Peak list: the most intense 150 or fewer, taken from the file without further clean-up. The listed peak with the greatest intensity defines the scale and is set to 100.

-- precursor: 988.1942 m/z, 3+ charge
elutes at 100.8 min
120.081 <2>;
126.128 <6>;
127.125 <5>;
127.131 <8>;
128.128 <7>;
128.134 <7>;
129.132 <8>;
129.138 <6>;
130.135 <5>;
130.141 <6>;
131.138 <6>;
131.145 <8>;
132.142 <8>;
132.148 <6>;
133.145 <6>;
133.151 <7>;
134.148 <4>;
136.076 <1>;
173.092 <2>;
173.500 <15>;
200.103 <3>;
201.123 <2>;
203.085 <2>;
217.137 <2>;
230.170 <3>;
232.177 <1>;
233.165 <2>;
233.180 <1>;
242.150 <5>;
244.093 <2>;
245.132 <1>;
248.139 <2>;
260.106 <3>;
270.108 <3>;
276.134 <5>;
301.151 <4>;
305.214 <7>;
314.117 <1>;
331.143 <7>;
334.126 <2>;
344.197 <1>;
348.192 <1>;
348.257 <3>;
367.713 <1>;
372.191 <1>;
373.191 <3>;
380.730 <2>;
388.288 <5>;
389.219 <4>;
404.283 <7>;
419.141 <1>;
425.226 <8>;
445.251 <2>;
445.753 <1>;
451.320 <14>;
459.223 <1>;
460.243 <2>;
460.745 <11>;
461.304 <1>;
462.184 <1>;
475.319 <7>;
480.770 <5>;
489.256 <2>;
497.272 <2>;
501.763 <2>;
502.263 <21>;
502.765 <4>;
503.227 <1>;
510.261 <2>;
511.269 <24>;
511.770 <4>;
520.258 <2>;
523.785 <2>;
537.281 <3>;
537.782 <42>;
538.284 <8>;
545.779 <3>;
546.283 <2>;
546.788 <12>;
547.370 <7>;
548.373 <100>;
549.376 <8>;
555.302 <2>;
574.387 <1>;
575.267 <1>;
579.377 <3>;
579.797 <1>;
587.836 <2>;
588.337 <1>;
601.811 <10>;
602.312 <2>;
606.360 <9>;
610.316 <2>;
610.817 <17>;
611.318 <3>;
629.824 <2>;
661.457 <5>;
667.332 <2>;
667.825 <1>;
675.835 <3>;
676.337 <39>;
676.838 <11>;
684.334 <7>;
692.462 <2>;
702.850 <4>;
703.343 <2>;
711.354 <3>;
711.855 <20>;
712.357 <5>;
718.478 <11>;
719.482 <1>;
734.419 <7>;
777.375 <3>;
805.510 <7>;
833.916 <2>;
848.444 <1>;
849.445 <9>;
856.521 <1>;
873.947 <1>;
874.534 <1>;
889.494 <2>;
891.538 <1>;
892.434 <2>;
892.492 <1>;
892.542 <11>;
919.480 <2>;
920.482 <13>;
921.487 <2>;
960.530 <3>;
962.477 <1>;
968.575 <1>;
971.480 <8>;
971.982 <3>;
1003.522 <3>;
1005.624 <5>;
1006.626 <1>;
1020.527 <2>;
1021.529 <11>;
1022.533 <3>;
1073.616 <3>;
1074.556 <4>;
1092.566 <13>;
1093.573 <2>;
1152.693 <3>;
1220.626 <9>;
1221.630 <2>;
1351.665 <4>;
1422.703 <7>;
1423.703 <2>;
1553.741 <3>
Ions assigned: y1 451.320, y2 548.373, y3 661.457, y4 718.478, y5 805.510, y6 892.542, y7 1005.624, y8 1152.693, b1 404.283, b2 475.319, b3 606.360, b4 734.419, b5 849.445, b6 920.482, b7 1021.529, b8 1092.566, b9 1220.626, b10 1351.665, b11 1422.703, y6-H2O 874.534, b7-H2O 1003.522, b8-H2O 1074.556, a6 892.492, internal TAQ 301.151, internal AMQ 331.143, internal FIS 348.192, internal ATAQ 372.191, internal LQF 389.219, F immonium 120.081, cleaved tag 305.214, reporter 126.128, reporter 127.125, reporter 127.131, reporter 128.128, reporter 128.134, reporter 129.132, reporter 129.138, reporter 130.135, reporter 130.141, reporter 131.138, reporter 131.145, reporter 132.142, reporter 132.148, reporter 133.145, reporter 133.151, reporter 134.148, y2 iso1 549.376, y4 iso1 719.482, b6 iso1 921.487, y7 iso1 1006.626, b7 iso1 1022.533, b8 iso1 1093.573, b9 iso1 1221.630, b11 iso1 1423.703
Rank 1: [TMTpro]-VAMQDATAQMAM[Oxidation]LQFISSGLPK[TMTpro]
ID confidence: firm, 99%
Chemical formula: C117[13C]14H218N28[15N]4O38S3 | Calculated mass: 2961.5623 Da | Precursor mass error: -0.5 ppm | Explained intensity: 48% | Protein: Aconitate hydratase, mitochondrial (Aco2, Q9ER34) | Position in protein: 96-117 | Precursor neutral mass: 2961.561 Da | Order not shown by the fragments: M12-Q14
Likely co-fragmented peptide: [TMTpro]-AVVGEEALTSDDLLYLEFLQK[TMTpro], 3+, precursor 987.88. Ions: b3 574.387, y2 579.377, y3 692.462, b6 889.494, b7 960.530, y5 968.575, b8 1073.616

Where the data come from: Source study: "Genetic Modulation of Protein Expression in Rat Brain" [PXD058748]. The analysed material came from Rattus norvegicus. The sample: material: whole brain. The protein sample was treated with trypsin for digestion. MS2 spectra: HCD, acquired on Orbitrap Fusion.